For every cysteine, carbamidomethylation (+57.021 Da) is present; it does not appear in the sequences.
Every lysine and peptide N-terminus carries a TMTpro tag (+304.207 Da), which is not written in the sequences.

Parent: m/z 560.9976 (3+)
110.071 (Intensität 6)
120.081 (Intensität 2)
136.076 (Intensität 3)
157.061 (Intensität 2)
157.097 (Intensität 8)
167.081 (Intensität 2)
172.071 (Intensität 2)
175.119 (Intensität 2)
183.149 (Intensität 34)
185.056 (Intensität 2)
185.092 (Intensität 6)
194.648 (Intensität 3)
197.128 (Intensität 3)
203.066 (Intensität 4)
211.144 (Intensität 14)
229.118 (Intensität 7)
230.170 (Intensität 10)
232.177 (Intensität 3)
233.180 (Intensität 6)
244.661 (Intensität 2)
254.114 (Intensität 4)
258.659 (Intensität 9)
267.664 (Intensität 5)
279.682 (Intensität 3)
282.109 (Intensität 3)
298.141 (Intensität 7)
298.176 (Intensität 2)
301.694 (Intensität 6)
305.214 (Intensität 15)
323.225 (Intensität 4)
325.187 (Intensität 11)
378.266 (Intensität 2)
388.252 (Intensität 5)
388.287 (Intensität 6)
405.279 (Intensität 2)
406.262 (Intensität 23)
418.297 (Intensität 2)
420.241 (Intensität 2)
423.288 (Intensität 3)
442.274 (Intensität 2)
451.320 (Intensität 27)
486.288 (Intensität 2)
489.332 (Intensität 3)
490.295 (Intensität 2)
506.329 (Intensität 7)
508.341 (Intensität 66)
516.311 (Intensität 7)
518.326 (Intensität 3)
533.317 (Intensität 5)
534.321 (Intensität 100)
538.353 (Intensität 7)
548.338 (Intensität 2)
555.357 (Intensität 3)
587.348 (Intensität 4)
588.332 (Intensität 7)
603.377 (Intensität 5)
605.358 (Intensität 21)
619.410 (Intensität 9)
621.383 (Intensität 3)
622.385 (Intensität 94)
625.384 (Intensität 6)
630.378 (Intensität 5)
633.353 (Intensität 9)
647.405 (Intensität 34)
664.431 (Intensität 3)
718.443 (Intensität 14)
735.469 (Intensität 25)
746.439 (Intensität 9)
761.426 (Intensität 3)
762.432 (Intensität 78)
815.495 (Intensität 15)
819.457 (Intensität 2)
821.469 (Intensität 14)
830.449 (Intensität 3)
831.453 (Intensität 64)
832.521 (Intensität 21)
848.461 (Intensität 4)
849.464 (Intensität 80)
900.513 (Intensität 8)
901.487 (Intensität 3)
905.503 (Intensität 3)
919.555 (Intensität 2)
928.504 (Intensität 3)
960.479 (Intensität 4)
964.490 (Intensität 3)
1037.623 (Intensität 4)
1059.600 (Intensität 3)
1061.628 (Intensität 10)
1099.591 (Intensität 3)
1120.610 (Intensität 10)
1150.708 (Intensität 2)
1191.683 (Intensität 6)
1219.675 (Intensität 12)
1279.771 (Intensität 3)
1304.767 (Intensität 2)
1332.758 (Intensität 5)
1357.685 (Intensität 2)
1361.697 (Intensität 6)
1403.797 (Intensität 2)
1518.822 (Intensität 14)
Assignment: TQIDSPLNGK, 0.99
Modified residues: only the fixed ones; Formula: C61[13C]14H127N15[15N]4O23; Calculated monoisotopic mass: 1679.9703 Da; Mass error: +0.4 ppm; Backbone bonds with an ion: 9 of 9; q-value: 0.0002; Protein match: Vascular cell adhesion protein 1 (Vcam1, P29534); Location: 61-70; Neutral mass: 1679.971 Da
Interpreted peaks:
  157.097 SP-CO internal
  167.081 SP-H2O internal
  172.071 NG internal
  183.149 PL-CO internal
  185.056 DS-H2O internal
  185.092 SP internal
  203.066 DS internal
  211.144 PL internal
  229.118 ID internal
  298.176 SPL internal
  305.214 whole tag
  325.187 PLN internal
  378.266 a1
  406.262 b1
  451.320 y1
  506.329 a2
  508.341 y2
  516.311 b2-H2O
  534.321 b2
  605.358 y3-NH3
  619.410 a3
  622.385 y3
  630.378 b3-NH3
  647.405 b3
  718.443 y4-NH3
  735.469 y4
  762.432 b4
  815.495 y5-NH3
  821.469 a5
  831.453 b5-H2O
  832.521 y5
  849.464 b5
  919.555 y6
  928.504 b6-H2O
  1059.600 b7

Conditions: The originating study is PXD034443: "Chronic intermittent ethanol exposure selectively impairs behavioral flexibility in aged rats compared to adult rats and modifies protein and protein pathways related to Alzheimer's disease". The sample originates from Rattus norvegicus. Proteins were proteolysed with trypsin. Instrument used: Q Exactive HF.